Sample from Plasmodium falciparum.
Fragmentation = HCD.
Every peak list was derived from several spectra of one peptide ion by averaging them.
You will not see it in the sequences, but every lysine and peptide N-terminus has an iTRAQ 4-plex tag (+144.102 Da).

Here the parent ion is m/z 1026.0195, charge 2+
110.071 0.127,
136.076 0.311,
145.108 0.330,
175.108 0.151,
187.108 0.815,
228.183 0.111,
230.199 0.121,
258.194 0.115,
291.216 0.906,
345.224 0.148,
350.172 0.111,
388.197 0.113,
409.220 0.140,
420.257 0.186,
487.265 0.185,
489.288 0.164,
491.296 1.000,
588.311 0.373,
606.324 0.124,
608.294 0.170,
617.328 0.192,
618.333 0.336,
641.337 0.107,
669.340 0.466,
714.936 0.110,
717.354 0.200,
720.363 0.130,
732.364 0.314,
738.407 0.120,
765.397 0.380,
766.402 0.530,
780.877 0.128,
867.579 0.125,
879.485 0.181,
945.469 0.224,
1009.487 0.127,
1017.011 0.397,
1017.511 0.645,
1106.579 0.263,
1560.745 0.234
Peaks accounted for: 291.22 (y1 +K) | 420.26 (y2 +E) | 491.30 (y3 +A) | 606.32 (y4 +D) | 720.36 (y5 +N) | 1106.58 (y8 +RMV) | 732.36 (y11^2+ +EID) | 258.19 (b1 +L) | 345.22 (b2 +S) | 588.31 (b4 +QD) | 717.35 (b5 +E) | 945.47 (b7 +ID) | 1560.75 (b12) | 780.88 (b12^2+) | 608.29 (b9-NH3^2+) | 230.20 (a1) | 1017.01 (precursor-H2O^2+) | 1017.51 (precursor-NH3^2+) | 145.11 (whole tag)
Top hit: LSQDEIDRMVNDAEK
Confidence: near certain
Elemental formula: C79[13C]6H143N23[15N]2O31S | Calculated mass: 2050.0245 Da | Matched intensity: 55% | Order not shown by the fragments: Q3-D4, I6-D7, R8-V10